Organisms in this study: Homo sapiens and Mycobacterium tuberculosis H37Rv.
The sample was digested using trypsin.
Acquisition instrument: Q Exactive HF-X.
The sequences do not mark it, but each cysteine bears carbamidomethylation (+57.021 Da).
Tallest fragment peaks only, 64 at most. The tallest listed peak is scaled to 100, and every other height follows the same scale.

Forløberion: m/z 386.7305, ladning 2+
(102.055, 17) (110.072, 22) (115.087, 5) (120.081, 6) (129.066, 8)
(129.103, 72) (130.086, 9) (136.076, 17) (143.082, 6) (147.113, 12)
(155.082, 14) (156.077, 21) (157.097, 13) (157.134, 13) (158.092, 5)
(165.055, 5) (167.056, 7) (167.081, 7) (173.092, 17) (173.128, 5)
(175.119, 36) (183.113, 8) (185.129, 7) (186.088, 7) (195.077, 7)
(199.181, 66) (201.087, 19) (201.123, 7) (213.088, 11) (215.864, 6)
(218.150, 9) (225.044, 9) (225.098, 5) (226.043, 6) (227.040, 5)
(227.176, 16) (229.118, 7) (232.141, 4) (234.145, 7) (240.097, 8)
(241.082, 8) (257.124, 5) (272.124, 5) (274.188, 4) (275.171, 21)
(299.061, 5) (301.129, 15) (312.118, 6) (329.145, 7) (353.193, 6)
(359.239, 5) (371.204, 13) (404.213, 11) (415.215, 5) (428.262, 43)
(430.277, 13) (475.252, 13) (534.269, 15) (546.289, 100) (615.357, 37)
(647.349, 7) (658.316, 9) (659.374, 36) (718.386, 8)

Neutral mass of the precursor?
771.446 Da, the result of (m/z minus 1.00728) times 2.

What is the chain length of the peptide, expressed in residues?
8 amino acid residues.

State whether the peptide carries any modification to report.
No reportable modification.

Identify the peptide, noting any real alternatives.
* ILAAEGAK [0.99]

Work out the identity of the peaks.
immonium E	102.06
y1-18	129.10
y1-17	130.09
y1	147.11
a2	199.18
y2-17	201.12
y2	218.15
b2	227.18
internal-AAE	272.12
y3	275.17
internal-AAEG	329.15
y4	404.21
y5	475.25
y6	546.29
y7	659.37

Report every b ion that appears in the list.
b2.

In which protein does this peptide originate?
Uncharacterized protein Rv1488 (Rv1488, P9WPR9, Mycobacterium tuberculosis), residues 214 to 221.